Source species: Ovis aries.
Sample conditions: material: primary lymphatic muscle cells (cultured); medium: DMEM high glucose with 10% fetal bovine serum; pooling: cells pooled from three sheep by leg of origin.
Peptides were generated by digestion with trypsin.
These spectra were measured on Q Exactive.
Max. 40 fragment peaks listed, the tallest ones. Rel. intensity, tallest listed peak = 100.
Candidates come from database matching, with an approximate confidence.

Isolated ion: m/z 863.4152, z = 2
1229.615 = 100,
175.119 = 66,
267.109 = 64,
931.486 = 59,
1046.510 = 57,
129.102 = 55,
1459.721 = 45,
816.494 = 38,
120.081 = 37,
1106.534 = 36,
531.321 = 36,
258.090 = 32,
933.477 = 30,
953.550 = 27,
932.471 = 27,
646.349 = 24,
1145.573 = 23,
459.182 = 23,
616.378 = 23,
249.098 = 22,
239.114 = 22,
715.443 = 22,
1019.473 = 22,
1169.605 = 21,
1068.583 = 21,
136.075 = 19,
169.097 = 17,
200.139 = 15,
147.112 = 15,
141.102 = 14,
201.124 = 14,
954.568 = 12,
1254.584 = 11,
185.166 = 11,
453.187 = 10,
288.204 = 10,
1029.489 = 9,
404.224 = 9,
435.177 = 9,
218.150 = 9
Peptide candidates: {"APAPC(+57.02)PLSDAQGLDSAR": "likely", "HEWQVNGLDDIKDR via the M+1 peak": "unlikely"}
Observed mass: 1724.816 Da
Fragment matches, assuming the first:
m/z 141.102: a2
m/z 169.097: b2
m/z 175.119: y1
m/z 1019.473: y10
m/z 1229.615: y12